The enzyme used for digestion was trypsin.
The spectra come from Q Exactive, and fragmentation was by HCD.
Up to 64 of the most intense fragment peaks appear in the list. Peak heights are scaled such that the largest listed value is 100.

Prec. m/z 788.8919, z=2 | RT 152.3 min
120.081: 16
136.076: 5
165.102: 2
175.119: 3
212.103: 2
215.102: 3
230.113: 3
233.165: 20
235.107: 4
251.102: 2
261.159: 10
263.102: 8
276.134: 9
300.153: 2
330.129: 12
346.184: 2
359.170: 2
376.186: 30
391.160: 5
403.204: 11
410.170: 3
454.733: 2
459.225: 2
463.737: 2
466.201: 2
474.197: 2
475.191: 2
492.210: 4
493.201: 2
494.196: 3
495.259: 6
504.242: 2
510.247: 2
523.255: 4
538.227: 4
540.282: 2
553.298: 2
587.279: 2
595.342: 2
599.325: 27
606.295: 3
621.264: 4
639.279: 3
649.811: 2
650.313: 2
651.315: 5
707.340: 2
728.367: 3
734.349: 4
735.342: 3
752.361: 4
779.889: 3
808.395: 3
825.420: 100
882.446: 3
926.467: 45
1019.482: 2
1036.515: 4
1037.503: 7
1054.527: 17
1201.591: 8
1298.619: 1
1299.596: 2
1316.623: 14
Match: none found
Neutral mass: 1575.769 Da